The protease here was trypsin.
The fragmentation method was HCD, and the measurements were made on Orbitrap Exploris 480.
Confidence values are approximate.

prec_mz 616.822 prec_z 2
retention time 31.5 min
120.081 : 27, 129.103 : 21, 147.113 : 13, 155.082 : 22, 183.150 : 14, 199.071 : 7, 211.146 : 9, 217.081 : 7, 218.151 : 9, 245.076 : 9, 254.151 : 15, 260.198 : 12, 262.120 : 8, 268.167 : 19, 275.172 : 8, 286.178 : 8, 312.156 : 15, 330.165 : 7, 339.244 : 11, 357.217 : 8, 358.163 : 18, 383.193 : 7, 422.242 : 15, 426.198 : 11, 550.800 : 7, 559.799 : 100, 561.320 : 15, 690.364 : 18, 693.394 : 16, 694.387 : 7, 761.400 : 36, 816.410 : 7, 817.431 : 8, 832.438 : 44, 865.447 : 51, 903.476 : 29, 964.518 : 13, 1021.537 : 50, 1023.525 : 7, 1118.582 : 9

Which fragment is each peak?
561.320: y5
690.364: y6 +E
761.400: y7 +A
832.438: y8 +A
903.476: y9 +A
217.081: b2 +ES
330.165: b3 +L
199.071: b2-H2O
312.156: b3-H2O
383.193: b4-H2O

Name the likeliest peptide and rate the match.
  ESLAAAEAMLAR 99%
Probable co-eluting peptide: LPGVGDASIFGAK, charge 2, m/z 616.34; its peaks: y1 147.113, b2 211.146, y2 218.151, b3 268.167, y3 275.172, y4 422.242, y7 693.394, y9 865.447, y10 964.518, y11 1021.537, y12 1118.582